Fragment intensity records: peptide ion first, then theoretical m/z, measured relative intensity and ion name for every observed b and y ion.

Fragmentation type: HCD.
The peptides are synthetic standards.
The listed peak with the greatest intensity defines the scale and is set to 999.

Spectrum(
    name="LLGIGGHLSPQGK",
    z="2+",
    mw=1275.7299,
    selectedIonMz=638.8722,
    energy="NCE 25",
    m_z=[147.113, 204.134, 227.175, 284.197, 332.193, 383.714, 397.281, 412.225, 429.246, 440.735, 454.302, 497.277, 511.324, 516.278, 525.788, 582.330, 629.362, 648.383, 761.467, 766.421, 823.442, 848.499, 880.464, 993.548, 1050.569, 1073.610, 1130.632, 1163.653],
    rel=[70, 140, 210, 300, 20, 20, 80, 20, 330, 110, 30, 150, 20, 240, 999, 370, 130, 90, 130, 80, 120, 200, 559, 40, 370, 90, 30, 10],
    annotation=["y1", "y2", "b2", "b3", "y3", "y7 2+", "b4", "y8 2+", "y4", "y9 2+", "b5", "y10 2+", "b6", "y5", "y11 2+", "y12 2+", "y6", "b7", "b8", "y7", "y8", "b9", "y9", "y10", "y11", "b11", "b12", "y12"]
)

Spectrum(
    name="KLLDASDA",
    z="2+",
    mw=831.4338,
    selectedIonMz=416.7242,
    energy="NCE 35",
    m_z=[205.082, 235.652, 242.186, 292.114, 355.270, 363.151, 470.297, 541.334, 628.366, 743.393],
    rel=[999, 20, 170, 100, 509, 10, 739, 410, 240, 500],
    annotation=["y2", "b4 2+", "b2", "y3", "b3", "y4", "b4", "b5", "b6", "b7"]
)

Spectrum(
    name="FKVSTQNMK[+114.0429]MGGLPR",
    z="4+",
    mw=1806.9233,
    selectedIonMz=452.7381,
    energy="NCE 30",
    m_z=[136.589, 175.119, 250.153, 272.172, 276.171, 282.163, 315.673, 346.192, 375.239, 385.256, 403.214, 436.742, 442.277, 462.271, 499.299, 502.262, 559.284, 563.319, 630.339, 691.377, 805.420, 872.477, 936.461],
    rel=[40, 170, 10, 669, 150, 20, 20, 30, 90, 50, 20, 120, 240, 60, 999, 100, 40, 60, 569, 70, 70, 80, 50],
    annotation=["y2 2+", "y1", "y5 2+", "y2", "b2", "b5 2+", "y6 2+", "b6 2+", "b3", "y3", "b7 2+", "y7 2+", "y4", "b4", "y5", "y8 2+", "y9 2+", "b5", "y6", "b6", "b7", "y7", "b8"]
)